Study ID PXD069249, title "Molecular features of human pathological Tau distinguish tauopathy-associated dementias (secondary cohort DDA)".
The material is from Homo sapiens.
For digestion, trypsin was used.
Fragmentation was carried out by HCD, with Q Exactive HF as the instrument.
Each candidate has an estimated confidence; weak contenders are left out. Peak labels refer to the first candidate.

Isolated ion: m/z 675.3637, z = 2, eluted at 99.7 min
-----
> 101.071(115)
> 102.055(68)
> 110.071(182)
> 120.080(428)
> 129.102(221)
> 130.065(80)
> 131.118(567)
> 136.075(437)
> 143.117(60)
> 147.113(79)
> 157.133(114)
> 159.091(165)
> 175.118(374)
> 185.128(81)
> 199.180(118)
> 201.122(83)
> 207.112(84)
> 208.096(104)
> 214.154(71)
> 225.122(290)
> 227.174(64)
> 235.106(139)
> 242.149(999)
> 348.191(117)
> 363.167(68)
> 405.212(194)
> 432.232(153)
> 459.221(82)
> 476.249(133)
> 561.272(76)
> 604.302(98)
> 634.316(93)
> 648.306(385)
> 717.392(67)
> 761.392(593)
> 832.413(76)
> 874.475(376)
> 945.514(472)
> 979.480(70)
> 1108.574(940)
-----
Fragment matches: imm(Q) = 101.071 | imm(E) = 102.055 | imm(Y) = 136.075 | internal-AI-CO = 157.133 | imm(W) = 159.091 | y1 = 175.118 | internal-AI = 185.128 | internal-II-CO = 199.180 | internal-IS = 201.122 | internal-YA-CO = 207.112 | a2 = 214.154 | b2-NH3 = 225.122 | internal-II = 227.174 | internal-YA = 235.106 | b2 = 242.149 | internal-YAI = 348.191 | internal-QYA = 363.167 | b3 = 405.212 | y3 = 432.232 | b4-NH3 = 459.221 | b4 = 476.249 | y4 = 561.272 | y5 = 648.306 | y6 = 761.392 | y7 = 874.475 | y8 = 945.514 | y9 = 1108.574
Sequences that fit:
1) LQYAIISEAWR (prob. 99%)
Theoretical neutral mass: 1348.7139 Da
Share of listed intensity explained: 76%
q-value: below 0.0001
From protein: Lambda-crystallin homolog (CRYL1, Q9Y2S2)
Residues: 198-208
Neutral mass: 1348.713 Da